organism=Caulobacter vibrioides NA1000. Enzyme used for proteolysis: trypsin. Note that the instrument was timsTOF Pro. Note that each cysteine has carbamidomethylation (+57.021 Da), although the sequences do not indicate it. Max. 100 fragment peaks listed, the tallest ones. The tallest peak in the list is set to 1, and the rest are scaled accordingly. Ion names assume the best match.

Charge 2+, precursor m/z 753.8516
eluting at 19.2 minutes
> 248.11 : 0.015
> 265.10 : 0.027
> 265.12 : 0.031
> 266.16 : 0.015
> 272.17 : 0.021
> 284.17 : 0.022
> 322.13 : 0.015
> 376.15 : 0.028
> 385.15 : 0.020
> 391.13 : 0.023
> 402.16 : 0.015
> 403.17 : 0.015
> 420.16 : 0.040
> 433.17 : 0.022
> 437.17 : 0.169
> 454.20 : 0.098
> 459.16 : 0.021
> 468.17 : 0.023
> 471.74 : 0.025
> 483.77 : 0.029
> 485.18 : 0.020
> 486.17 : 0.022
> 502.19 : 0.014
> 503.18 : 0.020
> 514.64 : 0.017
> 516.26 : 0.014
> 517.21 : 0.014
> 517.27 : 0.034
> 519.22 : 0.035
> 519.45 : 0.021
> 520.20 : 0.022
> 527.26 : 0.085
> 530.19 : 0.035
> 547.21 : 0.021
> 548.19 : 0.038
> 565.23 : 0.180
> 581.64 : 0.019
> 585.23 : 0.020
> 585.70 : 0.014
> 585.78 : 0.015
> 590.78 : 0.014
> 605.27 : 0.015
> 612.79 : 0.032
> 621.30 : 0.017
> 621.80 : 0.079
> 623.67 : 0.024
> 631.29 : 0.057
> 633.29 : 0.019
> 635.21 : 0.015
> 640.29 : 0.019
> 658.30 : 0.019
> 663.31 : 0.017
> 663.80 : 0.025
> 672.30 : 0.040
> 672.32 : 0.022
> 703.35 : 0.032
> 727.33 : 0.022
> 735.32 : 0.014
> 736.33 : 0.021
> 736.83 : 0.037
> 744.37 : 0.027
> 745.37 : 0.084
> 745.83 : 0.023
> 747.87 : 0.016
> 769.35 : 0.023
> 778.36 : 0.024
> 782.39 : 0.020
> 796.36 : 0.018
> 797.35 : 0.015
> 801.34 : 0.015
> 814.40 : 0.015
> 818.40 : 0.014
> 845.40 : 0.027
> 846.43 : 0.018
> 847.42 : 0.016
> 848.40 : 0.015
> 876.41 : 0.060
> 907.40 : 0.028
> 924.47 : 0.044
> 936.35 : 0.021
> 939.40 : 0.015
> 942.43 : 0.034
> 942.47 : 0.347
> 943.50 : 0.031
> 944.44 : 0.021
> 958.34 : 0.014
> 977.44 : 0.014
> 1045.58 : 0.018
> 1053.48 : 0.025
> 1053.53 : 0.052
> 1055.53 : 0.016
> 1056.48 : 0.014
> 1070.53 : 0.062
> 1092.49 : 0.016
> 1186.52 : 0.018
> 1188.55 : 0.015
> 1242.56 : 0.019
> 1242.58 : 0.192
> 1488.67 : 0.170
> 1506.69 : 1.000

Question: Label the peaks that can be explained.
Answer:
284.17,y2
516.26,y4
631.29,y5
744.37,y6
942.47,y8
471.74,y8++
1070.53,y9
1242.58,y11
621.80,y11++
672.32,y12++
265.12,b2
437.17,b4
565.23,b5
876.41,b8
1092.49,b10
266.16,y2-H2O
924.47,y8-H2O
527.26,y9-NH3++
612.79,y11-H2O++
663.31,y12-H2O++
663.80,y12-NH3++
547.21,b5-H2O
1506.69,p
485.18,internal-DTMH

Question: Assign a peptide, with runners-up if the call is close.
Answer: {"YTGDQPTLDTMHK": 0.99}

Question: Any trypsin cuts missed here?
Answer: No missed cleavages.